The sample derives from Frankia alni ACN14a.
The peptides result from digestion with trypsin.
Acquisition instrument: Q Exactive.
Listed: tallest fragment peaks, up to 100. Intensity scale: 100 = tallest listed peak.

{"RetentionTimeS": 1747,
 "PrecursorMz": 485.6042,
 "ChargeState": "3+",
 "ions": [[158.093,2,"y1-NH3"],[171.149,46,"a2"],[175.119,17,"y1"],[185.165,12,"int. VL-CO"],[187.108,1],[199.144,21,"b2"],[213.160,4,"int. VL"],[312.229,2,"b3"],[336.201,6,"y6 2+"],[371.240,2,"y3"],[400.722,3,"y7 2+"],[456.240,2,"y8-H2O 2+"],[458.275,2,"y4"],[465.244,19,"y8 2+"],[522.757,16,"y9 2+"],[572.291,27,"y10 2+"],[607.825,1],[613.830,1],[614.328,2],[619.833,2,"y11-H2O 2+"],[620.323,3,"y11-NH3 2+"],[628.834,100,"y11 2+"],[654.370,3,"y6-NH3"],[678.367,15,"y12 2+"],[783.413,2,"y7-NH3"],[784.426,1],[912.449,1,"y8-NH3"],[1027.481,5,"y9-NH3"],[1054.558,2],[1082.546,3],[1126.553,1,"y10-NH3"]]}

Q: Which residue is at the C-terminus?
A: Arginine [R].

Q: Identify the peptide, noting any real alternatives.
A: VVLVDEEGRSPVR
ID confidence: 0.99